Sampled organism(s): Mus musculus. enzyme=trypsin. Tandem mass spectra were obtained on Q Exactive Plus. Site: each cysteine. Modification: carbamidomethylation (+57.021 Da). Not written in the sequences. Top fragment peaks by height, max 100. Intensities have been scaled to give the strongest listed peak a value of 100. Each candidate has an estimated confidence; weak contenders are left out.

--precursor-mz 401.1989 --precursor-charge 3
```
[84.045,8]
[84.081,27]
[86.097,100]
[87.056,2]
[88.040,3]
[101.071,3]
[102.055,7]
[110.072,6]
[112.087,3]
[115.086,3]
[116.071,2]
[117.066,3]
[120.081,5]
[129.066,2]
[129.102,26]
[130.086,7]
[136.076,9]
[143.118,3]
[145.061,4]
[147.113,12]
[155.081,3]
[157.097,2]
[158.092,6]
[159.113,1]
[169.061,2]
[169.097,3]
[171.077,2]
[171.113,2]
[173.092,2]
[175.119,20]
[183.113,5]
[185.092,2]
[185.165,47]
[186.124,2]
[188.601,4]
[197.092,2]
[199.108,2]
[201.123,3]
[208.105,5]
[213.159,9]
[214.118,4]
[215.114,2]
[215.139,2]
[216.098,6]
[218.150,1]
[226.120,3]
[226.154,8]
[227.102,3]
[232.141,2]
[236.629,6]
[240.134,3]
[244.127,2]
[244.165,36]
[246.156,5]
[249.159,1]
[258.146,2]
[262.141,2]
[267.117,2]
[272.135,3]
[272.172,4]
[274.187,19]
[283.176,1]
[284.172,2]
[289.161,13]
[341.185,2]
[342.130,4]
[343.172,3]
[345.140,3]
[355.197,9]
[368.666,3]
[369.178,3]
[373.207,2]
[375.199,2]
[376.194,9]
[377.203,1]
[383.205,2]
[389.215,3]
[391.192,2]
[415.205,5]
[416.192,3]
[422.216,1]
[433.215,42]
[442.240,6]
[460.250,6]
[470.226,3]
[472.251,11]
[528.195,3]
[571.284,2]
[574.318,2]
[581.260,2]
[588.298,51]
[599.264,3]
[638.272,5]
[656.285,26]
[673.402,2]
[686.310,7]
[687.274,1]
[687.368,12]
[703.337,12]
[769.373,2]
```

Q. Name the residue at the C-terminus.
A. Arginine (R).

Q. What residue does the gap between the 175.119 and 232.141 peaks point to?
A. Observed 57.022, residue mass 57.021, matched to glycine (G).

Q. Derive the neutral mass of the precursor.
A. A neutral mass of 1200.575 Da follows from (m/z − 1.00728) × 3.

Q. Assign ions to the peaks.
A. immonium E-H2O = 84.045 | immonium K-NH3 = 84.081 | immonium L/I = 86.097 | immonium D = 88.040 | immonium E = 102.055 | immonium R-NH3 = 112.087 | y1-NH3 = 158.092 | b3-H2O^2+ = 169.097 | y1 = 175.119 | y4^2+ = 188.601 | y5-H2O^2+ = 208.105 | y2-NH3 = 215.114 | b2 = 226.154 | b4-NH3^2+ = 227.102 | y2 = 232.141 | int. IGS-H2O = 240.134 | int. IGS = 258.146 | y3-NH3 = 272.135 | y3 = 289.161 | int. PED = 342.130 | b3 = 355.197 | y4 = 376.194 | y5-H2O = 415.205 | y5-NH3 = 416.192 | y5 = 433.215 | b4 = 470.226 | int. PEDEG = 528.195 | b5-H2O = 581.260 | b5 = 599.264 | b6-H2O = 638.272 | b6 = 656.285 | b7 = 769.373

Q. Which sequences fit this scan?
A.
1) KPEDEGIGSGGR | 0.99